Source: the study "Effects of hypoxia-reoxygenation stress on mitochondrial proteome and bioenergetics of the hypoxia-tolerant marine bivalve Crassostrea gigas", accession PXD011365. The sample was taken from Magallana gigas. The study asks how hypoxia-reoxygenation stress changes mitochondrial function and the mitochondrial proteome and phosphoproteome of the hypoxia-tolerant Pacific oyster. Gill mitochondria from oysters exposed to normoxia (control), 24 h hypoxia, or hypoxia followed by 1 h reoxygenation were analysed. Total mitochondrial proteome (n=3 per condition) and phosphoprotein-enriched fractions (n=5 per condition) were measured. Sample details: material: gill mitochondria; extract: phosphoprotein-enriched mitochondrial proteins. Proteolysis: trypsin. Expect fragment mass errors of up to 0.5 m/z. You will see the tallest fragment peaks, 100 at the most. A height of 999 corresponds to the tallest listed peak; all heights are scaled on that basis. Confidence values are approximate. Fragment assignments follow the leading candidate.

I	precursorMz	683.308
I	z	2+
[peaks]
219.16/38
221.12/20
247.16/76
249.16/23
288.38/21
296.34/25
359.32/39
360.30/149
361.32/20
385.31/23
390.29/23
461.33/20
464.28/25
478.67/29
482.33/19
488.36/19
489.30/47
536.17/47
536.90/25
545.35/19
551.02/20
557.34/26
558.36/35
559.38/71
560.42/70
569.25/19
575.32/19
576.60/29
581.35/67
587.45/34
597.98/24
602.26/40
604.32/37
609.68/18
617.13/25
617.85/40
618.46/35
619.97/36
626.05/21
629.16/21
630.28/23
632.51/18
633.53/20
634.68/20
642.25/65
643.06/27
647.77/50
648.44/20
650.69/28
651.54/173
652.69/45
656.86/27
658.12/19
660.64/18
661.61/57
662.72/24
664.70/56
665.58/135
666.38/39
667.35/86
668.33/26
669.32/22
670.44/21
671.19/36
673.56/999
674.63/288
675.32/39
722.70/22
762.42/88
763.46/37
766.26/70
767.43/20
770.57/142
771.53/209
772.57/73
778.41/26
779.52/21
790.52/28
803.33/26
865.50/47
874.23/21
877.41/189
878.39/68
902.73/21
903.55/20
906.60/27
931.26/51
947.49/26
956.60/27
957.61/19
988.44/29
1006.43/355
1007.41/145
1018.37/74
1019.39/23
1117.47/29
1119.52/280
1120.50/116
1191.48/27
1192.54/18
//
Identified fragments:
y2 288.38
y3 359.32
y4 488.36
y6 762.42
y7 877.41
y8 1006.43
y9 1119.52
b2 247.16
b3 360.30
b4 489.30
b5 604.32
b7 878.39
b10 1191.48
y8-H2O 988.44
a2 219.16
b3 isotope 361.32
y6 isotope 763.46
y9 isotope 1120.50
b10 isotope 1192.54
Candidate: M[Oxidation]VIEDC[Carbamidomethyl]NEALR (99%)
Modified residues: oxidation on M1 and carbamidomethylation on C6
Molecular formula: C54H92N16O21S2
Calculated mass: 1364.6064 Da
Share of listed intensity explained: 27%
Backbone bonds with an ion: 8 of 10